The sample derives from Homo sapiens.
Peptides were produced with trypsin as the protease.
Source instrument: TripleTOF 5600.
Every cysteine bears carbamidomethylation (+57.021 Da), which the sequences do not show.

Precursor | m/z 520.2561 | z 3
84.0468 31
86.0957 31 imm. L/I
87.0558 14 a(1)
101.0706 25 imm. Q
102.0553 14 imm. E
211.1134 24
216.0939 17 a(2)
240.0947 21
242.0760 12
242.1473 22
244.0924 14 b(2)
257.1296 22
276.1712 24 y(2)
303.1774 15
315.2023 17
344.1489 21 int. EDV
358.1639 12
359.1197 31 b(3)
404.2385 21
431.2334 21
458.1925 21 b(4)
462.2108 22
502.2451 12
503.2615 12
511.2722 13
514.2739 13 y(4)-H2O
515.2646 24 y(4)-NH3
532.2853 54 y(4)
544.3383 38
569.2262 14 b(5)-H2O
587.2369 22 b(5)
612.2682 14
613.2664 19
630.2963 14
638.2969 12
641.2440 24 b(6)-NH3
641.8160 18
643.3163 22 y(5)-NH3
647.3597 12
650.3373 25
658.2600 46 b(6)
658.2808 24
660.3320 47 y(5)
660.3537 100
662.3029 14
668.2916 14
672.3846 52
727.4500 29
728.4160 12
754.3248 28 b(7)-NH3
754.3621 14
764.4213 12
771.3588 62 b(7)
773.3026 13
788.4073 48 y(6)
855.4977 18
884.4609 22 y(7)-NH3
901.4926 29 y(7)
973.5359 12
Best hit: NEDVEALQQQQTR - 0.90
Modifications: none | Formula: C62H103N21O26 | Theoretical neutral mass: 1557.7383 Da | Precursor mass error: +5.2 ppm | Bonds covered: 9 of 12 | Precursor neutral mass: 1557.746 Da | Order not fixed by the main ion series: N1-E2, T12-R13